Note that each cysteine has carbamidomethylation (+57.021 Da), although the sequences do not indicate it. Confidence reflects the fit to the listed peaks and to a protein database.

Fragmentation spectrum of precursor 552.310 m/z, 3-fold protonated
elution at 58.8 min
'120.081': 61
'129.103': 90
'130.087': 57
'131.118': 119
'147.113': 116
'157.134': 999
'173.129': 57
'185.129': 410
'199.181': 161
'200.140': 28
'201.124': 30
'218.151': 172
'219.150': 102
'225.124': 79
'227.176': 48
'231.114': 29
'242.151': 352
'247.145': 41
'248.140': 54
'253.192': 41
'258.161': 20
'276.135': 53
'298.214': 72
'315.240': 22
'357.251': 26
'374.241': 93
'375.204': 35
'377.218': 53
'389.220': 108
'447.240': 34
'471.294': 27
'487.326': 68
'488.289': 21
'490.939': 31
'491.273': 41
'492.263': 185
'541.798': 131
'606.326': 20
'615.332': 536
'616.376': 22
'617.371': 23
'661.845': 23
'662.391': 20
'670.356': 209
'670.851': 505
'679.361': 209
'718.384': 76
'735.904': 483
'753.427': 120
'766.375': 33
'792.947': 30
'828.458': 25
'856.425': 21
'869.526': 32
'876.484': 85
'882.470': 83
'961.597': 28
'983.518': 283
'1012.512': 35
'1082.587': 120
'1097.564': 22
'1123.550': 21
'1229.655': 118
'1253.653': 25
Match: ALLQFVTEHEIGVAK
P(correct): 0.99
Close rivals: none
PTMs: none
Chemical formula: C76H123N19O22
Backbone bonds with an ion: 11 of 14
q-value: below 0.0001
Neutral mass: 1653.908 Da
Order not fixed by the main ion series: A1-L2, H9-E10, G12-V13
Peak annotations:
- 157.13: a2
- 615.33: y11 2+
- 670.85: y12-NH3 2+
- 735.90: y13 2+
- 185.13: b2
- 242.15: int LQ
- 983.52: y9
- 679.36: y12 2+
- 670.36: y12-H2O 2+
- 492.26: y9 2+
- 218.15: y2
- 199.18: int LL-CO
- 541.80: y10 2+
- 753.43: y7
- 1082.59: y10
- 1229.66: y11
- 147.11: y1
- 389.22: int LQF
- 219.15: int FV-CO
- 374.24: y4
- 129.10: y1-H2O
- 882.47: y8
- 298.21: b3
- 487.33: y5
- 120.08: immonium F
- 130.09: y1-NH3
- 248.14: int QF-CO
- 276.14: int QF
- 377.22: y7 2+
- 227.18: int LL
- 247.15: int FV
- 491.27: y13 3+ isotope
- 375.20: int QFV
- 490.94: y13 3+
- 201.12: y2-NH3
- 200.14: y2-H2O
- 488.29: int LQFV
- 606.33: y11-H2O 2+

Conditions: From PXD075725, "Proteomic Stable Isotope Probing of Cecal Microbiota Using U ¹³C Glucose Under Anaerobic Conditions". Digestion of the proteins employed trypsin. Acquisition: HCD on Orbitrap Fusion Lumos.